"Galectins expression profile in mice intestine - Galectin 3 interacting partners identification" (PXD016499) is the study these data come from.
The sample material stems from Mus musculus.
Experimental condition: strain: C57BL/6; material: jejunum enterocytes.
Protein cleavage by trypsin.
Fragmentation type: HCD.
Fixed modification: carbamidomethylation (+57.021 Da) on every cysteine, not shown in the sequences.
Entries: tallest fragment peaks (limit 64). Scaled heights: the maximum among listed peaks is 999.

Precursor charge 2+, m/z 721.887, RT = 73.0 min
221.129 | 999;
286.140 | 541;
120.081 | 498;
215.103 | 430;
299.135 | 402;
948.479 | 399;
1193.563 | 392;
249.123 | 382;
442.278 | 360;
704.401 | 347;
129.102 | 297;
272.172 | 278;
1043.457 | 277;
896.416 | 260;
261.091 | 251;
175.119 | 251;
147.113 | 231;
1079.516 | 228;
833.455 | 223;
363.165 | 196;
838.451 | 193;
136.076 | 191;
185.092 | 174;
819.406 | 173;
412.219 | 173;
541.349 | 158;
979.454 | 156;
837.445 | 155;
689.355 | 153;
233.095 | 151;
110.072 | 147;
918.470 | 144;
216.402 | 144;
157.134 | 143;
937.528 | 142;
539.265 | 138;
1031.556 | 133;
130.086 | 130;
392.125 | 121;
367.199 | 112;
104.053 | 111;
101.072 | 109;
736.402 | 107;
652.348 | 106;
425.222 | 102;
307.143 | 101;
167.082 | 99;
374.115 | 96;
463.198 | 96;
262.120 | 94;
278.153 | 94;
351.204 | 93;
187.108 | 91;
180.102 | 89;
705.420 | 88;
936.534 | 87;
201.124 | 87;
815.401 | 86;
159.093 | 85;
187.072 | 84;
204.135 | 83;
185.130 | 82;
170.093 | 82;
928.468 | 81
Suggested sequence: [Acetyl]-AANILVGENLVCK (speculative)
Observed mass: 1441.759 Da
Annotation: 299.14 (b3); 129.10 (y1-H2O); 147.11 (y1); 185.09 (b2); 819.41 (y7); 412.22 (b4); 918.47 (y8); 1031.56 (y9); 130.09 (y1-NH3); 307.14 (y2); 167.08 (b2-H2O)